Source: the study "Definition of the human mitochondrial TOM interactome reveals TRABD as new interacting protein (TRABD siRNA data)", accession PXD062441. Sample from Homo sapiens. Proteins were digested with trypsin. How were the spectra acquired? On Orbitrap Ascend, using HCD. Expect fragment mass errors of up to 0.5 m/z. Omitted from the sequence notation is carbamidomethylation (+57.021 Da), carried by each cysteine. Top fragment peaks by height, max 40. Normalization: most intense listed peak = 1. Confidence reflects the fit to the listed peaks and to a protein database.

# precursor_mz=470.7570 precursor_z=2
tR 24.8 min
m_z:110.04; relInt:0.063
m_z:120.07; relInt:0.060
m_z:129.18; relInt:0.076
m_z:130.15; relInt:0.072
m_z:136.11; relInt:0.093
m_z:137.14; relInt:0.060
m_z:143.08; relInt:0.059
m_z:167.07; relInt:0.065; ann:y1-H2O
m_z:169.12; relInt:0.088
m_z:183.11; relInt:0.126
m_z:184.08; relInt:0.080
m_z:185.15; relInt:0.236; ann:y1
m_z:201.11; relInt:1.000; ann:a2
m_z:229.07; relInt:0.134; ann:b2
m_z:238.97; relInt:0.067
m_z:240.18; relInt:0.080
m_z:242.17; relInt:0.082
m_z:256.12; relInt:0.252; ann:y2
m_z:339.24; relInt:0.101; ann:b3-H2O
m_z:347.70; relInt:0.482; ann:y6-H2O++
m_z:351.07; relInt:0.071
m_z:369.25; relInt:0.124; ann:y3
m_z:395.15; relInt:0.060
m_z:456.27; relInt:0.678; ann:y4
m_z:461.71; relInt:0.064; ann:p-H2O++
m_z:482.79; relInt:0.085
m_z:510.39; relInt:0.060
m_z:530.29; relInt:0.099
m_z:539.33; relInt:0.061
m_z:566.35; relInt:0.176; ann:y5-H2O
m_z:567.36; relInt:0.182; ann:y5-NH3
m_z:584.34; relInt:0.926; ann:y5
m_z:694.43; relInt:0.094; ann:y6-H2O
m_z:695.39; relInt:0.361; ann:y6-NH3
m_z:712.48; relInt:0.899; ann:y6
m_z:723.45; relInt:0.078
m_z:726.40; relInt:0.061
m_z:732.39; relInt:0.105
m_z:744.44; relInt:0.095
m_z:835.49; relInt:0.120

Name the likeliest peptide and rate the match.
- DLQQSIAR(+10.01) [high, 99%]